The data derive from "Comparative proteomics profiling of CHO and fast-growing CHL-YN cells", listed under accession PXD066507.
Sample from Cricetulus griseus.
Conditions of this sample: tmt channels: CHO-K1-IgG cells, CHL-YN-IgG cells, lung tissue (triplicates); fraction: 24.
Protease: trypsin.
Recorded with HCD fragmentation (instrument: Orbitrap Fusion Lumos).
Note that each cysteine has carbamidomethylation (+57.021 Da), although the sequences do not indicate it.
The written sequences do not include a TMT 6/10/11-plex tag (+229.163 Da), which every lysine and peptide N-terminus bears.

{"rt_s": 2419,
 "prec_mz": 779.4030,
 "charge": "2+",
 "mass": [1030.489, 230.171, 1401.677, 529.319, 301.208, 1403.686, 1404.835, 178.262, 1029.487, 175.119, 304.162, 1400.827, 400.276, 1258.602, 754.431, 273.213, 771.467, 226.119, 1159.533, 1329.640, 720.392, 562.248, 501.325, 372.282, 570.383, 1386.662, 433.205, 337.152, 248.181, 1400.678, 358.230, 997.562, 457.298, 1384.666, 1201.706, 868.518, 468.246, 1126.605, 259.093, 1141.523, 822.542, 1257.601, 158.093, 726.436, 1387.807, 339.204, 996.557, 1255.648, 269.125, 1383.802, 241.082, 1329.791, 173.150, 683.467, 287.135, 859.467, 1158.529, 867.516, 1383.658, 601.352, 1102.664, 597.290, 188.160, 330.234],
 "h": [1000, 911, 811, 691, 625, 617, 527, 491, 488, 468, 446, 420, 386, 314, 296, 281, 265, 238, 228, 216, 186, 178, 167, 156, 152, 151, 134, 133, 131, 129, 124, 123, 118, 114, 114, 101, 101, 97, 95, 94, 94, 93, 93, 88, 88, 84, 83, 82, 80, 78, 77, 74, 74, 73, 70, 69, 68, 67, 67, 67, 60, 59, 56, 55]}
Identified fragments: 175.119 = y1; 304.162 = y2; 433.205 = y3; 562.248 = y4; 1029.487 = y8; 1158.529 = y9; 1257.601 = y10; 301.208 = b1; 400.276 = b2; 529.319 = b3; 754.431 = b5; 867.516 = b6; 996.557 = b7; 158.093 = y1-NH3; 287.135 = y2-NH3; 273.213 = a1; 372.282 = a2; 501.325 = a3; 726.436 = a5; 339.204 = internal PQL; 468.246 = internal EPQL; 597.290 = internal PQLEE; 230.171 = tag ion
Best candidate: AVEPQLEEEER (almost certain)
Modified residues: only the fixed ones; Matched intensity: 43%; Bond coverage: 9 of 10; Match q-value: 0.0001; Protein match: Phospholipid transfer protein (Pltp, G3H8V4); Taxon: Cricetulus griseus; Stretches of unproven order: P4-Q5